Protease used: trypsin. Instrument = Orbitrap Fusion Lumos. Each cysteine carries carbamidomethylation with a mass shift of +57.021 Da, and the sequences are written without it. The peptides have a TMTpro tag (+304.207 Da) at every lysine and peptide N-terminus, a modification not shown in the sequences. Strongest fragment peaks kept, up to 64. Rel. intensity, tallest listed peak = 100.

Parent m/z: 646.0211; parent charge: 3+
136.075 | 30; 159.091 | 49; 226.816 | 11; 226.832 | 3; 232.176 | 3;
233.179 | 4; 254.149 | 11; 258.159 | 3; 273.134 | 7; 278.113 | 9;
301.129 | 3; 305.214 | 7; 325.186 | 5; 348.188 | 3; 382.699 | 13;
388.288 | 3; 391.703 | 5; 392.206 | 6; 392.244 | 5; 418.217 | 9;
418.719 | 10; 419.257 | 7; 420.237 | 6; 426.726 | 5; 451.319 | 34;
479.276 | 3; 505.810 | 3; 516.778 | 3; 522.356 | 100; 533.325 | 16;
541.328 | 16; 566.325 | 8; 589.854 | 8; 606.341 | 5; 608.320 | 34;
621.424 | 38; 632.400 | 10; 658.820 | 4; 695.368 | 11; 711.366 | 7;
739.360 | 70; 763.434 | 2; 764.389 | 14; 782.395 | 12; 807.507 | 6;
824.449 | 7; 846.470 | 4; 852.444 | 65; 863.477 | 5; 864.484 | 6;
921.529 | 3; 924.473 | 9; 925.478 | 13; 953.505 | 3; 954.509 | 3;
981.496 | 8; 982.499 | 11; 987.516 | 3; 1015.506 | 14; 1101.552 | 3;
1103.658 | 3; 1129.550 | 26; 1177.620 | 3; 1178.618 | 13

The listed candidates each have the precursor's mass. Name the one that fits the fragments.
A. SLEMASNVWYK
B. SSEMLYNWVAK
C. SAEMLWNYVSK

B.

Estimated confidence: near certain
Peak annotations:
mz,ion
522.356,y2
739.360,b4
852.444,b5
159.091,immonium W
621.424,y3
608.320,b3
451.319,y1
136.075,immonium Y
1129.550,b7
764.389,y10-NH3++
1015.506,b6
278.113,internal YN
824.449,a5
273.134,internal NW-CO
305.214,whole tag
711.366,a4
807.507,y4
392.244,b1
301.129,internal NW
1101.552,a7
479.276,b2
987.516,a6